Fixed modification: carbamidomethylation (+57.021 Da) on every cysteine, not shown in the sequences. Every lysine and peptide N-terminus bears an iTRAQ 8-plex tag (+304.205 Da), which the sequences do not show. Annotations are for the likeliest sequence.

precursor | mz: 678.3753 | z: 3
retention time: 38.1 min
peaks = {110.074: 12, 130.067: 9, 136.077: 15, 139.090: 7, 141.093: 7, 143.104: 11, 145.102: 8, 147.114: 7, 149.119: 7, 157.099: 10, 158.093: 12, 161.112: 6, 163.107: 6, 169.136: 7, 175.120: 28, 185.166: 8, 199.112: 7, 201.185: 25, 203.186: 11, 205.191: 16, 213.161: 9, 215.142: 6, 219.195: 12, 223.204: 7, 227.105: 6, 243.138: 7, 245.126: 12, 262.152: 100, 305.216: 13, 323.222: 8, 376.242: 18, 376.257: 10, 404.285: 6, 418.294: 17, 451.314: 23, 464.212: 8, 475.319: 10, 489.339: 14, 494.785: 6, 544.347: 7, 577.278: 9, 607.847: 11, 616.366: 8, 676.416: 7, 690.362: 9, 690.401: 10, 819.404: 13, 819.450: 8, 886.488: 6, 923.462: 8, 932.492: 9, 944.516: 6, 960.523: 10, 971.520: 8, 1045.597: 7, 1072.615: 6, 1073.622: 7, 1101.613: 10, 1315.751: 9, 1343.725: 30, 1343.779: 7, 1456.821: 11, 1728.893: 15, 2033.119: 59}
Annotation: y1-NH3 at 158.093 | y1 at 175.120 | y2-NH3 at 245.126 | y2 at 262.152 | b1 at 376.257 | y4 at 464.212 | b8++ at 607.847 | b3-NH3 at 616.366 | y6 at 690.362 | y7 at 819.404 | b13++ at 886.488 | y8 at 932.492 | b6-NH3 at 971.520 | y9 at 1045.597 | a7 at 1073.622 | b7 at 1101.613 | a9 at 1315.751 | b9 at 1343.725 | b10 at 1456.821 | p at 2033.119
Candidate sequences:
- ATRPEELLELLSDSR (prob. 0.99)
Molecular formula: C80[13C]7H149N24[15N]O30; Monoisotopic mass: 2032.1107 Da; Precursor error: -3.3 ppm; Bond coverage: 9 of 14; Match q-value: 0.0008; Source protein: FAST kinase domain-containing protein 4 (TBRG4, A0ABI7XE59); Position in protein: 80-94; Observed mass: 2032.104 Da; Order not fixed by the main ion series: T2-E6, S12-D13

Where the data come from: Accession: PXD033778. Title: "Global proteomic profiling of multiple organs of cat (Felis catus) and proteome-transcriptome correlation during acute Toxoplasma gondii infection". Taxonomy: Felis catus. The sample: time: 7 days post-infection. Protein digestion was performed with trypsin. Data acquired on TripleTOF 5600.